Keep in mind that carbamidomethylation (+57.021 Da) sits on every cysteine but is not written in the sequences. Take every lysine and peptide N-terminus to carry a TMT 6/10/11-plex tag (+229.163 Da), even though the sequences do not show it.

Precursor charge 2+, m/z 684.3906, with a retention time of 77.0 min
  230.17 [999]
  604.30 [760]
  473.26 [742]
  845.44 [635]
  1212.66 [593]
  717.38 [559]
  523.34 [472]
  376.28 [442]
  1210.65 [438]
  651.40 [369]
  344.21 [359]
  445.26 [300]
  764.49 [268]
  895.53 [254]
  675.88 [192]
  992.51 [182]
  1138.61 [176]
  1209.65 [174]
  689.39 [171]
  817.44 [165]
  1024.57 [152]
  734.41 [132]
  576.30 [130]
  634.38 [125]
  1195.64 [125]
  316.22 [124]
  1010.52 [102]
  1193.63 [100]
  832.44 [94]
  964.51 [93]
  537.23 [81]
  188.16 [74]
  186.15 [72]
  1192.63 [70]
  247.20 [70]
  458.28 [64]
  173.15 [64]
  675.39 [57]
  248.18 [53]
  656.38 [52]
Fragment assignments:
376.28  y1 +K
523.34  y2 +F
651.40  y3 +Q
764.49  y4 +L
895.53  y5 +M
1024.57  y6 +E
344.21  b1 +N
473.26  b2 +E
604.30  b3 +M
717.38  b4 +L
845.44  b5 +Q
992.51  b6 +F
634.38  y3-NH3
316.22  a1
445.26  a2
576.30  a3
689.39  a4
817.44  a5
964.51  a6
675.39  parent-H2O(2+)
675.88  parent-NH3(2+)
230.17  tag ion
Hits:
- NEMLQFK, probability 99%
Modifications: only the fixed ones; Precursor mass error: -1.3 ppm; Explained intensity: 75%; Backbone bonds with an ion: 6 of 6; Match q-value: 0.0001; Source protein: Sucrase-isomaltase, intestinal (Mgam, A0A571BF69); Neutral mass: 1366.767 Da; Residues whose order the peaks leave open: none

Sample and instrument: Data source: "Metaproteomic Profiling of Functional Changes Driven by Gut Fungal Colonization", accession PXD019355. Sample origin: Mus musculus. Jejunal tissue lysed by bead-beating, trypsin digested, TMT 6-plex labelled, C18 nanoLC 120 min gradient, Orbitrap Fusion Lumos with MS2 and MS3 (SPS) acquisition. Sample details: material: jejunal tissue. The peptides come from proteins digested with trypsin. Acquisition details: instrument Orbitrap Fusion Lumos, fragmentation HCD.